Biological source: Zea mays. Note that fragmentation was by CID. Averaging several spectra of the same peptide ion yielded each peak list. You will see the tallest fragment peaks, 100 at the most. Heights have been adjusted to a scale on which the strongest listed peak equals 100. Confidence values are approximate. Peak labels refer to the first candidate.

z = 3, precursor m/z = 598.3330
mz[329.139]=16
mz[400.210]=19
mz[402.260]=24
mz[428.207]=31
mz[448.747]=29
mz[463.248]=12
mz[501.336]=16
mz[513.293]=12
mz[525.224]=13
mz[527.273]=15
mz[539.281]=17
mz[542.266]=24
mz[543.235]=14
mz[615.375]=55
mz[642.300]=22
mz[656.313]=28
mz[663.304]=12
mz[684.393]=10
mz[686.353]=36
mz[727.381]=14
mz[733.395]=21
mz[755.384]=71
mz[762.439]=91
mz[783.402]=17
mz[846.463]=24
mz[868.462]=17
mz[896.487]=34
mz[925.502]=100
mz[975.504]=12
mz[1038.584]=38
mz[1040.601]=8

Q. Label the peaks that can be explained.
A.
- 402.260: y4
- 501.336: y5
- 615.375: y6
- 762.439: y7
- 925.502: y8
- 463.248: y8²⁺
- 1038.584: y9
- 733.395: y14²⁺
- 656.313: b7
- 755.384: b8
- 868.462: b9
- 727.381: a8
- 329.139: internal PSSG
- 428.207: internal PSSGV

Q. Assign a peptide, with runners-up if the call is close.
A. {"VDIPSSGVIYFNVGVVK": "near certain, 99%"}